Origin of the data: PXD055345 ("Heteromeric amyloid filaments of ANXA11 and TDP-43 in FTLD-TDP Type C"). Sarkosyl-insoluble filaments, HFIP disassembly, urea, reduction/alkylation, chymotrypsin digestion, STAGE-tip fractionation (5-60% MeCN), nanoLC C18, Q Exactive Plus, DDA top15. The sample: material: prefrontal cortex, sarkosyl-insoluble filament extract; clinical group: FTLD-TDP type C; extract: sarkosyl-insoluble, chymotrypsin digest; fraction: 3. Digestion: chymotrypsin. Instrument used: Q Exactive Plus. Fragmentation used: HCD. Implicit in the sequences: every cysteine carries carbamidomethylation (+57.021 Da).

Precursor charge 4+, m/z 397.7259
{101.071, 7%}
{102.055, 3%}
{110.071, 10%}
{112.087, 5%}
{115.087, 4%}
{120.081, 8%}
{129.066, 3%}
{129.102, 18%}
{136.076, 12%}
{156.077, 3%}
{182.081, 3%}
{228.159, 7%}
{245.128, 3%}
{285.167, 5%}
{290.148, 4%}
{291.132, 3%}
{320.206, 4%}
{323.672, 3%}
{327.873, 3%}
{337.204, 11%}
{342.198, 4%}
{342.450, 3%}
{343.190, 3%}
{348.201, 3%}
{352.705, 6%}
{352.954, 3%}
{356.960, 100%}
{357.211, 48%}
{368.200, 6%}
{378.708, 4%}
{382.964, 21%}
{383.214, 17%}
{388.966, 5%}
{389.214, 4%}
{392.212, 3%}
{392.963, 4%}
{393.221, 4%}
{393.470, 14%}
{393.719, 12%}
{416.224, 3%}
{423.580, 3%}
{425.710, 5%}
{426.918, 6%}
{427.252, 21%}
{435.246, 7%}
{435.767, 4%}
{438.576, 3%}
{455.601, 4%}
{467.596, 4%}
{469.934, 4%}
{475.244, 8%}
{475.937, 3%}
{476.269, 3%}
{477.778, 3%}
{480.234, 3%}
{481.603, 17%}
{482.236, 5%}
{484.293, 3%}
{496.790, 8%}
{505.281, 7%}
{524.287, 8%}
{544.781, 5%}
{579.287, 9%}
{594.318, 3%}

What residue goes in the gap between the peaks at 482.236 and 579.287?
That is a gap of 97.051, so it matches proline (P) (residue mass 97.053).

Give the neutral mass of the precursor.
(m/z − 1.00728) × 4 = 1586.874 Da.

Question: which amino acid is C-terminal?
The residue is tyrosine (Y).

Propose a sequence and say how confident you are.
GARVVRVDRPGSRY
Estimated probability: 99%
Other possibilities: nothing close

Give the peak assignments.
m/z 101.071: a2
m/z 112.087: R-NH3 immonium
m/z 129.066: b2
m/z 136.076: Y immonium
m/z 182.081: y1
m/z 285.167: b3
m/z 290.148: y5^2
m/z 320.206: b6^2
m/z 337.204: b9^3
m/z 368.200: y6^2
m/z 393.221: p-H2O^4
m/z 393.470: p-NH3^4
m/z 393.719: p-NH3^4 isotope
m/z 425.710: y7^2
m/z 427.252: b8^2
m/z 435.246: y11^3
m/z 475.244: y8^2
m/z 482.236: y4
m/z 496.790: b9-NH3^2
m/z 544.781: y9-NH3^2
m/z 579.287: y5
m/z 594.318: y10-NH3^2

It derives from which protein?
Alpha-methylacyl-CoA racemase (AMACR, Q9UHK6), residues 28 to 41.